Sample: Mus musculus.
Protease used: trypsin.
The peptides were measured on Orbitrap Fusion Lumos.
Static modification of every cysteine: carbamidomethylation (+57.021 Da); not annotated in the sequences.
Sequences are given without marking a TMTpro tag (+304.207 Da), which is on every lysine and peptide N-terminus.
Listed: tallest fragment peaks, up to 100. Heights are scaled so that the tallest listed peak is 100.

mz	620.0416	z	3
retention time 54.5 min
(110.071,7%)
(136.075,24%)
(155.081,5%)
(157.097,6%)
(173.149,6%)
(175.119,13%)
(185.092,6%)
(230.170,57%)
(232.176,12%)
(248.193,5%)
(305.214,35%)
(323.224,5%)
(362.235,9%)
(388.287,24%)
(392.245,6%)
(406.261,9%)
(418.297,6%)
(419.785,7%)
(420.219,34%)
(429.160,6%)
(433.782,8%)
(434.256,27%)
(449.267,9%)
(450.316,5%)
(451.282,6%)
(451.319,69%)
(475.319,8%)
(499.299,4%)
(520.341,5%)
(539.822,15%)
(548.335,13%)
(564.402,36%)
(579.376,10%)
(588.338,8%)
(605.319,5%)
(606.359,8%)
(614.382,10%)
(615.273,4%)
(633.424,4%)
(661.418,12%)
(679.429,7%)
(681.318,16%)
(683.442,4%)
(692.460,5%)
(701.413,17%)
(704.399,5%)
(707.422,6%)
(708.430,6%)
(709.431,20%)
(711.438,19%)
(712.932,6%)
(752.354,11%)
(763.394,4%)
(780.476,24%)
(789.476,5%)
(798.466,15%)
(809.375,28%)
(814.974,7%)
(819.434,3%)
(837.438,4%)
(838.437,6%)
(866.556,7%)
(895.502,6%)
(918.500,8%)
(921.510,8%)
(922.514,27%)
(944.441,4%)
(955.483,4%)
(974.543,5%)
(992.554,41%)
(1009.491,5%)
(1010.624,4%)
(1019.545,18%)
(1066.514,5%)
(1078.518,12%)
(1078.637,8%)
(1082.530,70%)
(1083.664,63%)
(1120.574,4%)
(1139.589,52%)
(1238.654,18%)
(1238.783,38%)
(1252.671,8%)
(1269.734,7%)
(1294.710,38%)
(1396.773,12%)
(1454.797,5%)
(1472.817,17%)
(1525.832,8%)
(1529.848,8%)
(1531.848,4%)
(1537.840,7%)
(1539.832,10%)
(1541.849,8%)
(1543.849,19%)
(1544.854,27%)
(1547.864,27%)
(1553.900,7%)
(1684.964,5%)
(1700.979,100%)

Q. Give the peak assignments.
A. 451.319 (y1 +K) | 564.402 (y2 +I) | 679.429 (y3 +D) | 780.476 (y4 +T) | 895.502 (y5 +D) | 992.554 (y6 +P) | 712.932 (y7++ +K) | 434.256 (b1 +E) | 866.556 (b2 +K) | 433.782 (b2++) | 1078.637 (b4 +PD) | 539.822 (b4++) | 1294.710 (b6 +TD) | 704.399 (b7++ +I) | 661.418 (y3-H2O) | 974.543 (y6-H2O) | 406.261 (a1) | 429.160 (int. PDTD) | 305.214 (whole tag)

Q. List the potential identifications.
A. EKPDTDIK
Confidence: almost certain, 99%
Other candidates: none found
Likely interfering peptide: SCEAGYSPSYK [z=3] - 614.382 (y2) | 681.318 (b3) | 701.413 (y3) | 752.354 (b4) | 798.466 (y4) | 809.375 (b5)